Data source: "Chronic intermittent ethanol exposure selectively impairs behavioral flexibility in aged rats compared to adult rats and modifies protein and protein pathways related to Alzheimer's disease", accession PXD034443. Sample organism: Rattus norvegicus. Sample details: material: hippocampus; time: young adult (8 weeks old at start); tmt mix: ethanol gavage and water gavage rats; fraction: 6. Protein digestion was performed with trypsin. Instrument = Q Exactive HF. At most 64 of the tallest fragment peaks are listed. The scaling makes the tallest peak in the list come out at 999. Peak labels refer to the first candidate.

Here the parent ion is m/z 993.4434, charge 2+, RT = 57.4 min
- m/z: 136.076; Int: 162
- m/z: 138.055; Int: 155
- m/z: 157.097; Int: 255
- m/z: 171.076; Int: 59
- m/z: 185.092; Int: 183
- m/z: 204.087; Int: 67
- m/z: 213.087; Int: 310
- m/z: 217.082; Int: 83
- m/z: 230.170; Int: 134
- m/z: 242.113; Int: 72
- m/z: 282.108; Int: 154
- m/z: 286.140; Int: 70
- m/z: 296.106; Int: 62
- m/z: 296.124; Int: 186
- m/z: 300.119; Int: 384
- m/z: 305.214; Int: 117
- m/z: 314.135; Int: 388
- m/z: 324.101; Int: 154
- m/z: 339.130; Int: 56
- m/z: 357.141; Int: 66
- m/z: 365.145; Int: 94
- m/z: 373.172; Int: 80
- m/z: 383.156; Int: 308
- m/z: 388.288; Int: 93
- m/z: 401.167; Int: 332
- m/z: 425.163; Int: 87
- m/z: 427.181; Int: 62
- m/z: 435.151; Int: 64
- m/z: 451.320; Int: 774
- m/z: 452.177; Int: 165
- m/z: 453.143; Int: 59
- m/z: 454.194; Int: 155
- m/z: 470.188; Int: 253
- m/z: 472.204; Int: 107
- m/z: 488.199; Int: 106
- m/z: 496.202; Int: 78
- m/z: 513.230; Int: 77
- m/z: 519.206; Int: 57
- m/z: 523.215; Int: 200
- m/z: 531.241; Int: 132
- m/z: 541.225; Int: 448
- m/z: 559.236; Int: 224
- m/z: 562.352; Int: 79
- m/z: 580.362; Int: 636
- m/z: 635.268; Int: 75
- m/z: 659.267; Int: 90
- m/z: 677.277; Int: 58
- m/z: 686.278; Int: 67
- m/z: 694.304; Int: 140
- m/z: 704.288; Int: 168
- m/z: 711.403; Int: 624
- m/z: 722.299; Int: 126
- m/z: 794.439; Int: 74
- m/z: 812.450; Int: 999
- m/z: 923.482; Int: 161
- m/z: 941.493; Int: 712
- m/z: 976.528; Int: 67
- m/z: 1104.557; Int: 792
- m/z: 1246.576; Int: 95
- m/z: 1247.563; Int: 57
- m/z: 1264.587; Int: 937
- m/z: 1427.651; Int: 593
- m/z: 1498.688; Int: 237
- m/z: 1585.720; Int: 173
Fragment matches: y(1) +K[TMTpro] at 451.320 | y(2) +E at 580.362 | y(3) +M at 711.403 | y(4) +T at 812.450 | y(5) +E at 941.493 | y(6) +Y at 1104.557 | y(7) +C[Carbamidomethyl] at 1264.587 | y(8) +Y at 1427.651 | y(9) +A at 1498.688 | y(10) +S at 1585.720 | b(2) +SP at 185.092 | b(3) +D at 300.119 | b(4) +T at 401.167 | b(5) +S at 488.199 | b(6) +A at 559.236 | b(7) +Y at 722.299 | y(2)-H2O at 562.352 | y(4)-H2O at 794.439 | y(5)-H2O at 923.482 | y(7)-H2O at 1246.576 | y(7)-NH3 at 1247.563 | b(3)-H2O at 282.108 | b(4)-H2O at 383.156 | b(5)-H2O at 470.188 | b(6)-H2O at 541.225 | b(7)-H2O at 704.288 | a(2) at 157.097 | a(4) at 373.172 | a(6) at 531.241 | a(7) at 694.304 | int PD at 213.087 | int DT at 217.082 | int YC[Carbamidomethyl]-CO at 296.106 | int PDT-H2O at 296.124 | int PDT at 314.135 | int YC[Carbamidomethyl] at 324.101 | int C[Carbamidomethyl]YE at 453.143 | int PDTSA at 472.204 | int PDTSAY at 635.268 | immonium Y at 136.076 | tag ion at 305.214
Candidate sequences:
  SPDTSAYC[Carbamidomethyl]YETMEK[TMTpro] (prob. 99%)
Elemental formula: C78[13C]7H129N17[15N]2O31S2 | Precursor error: +0.2 ppm | Intensity explained: 85% | Cleavages seen: 12 of 13 | From protein: Microtubule-associated protein 1B (Map1b, P15205) | Residues: 2027-2040 | Organism: Rattus norvegicus | Precursor neutral mass: 1984.872 Da | Residues the ladder does not order: S1-P2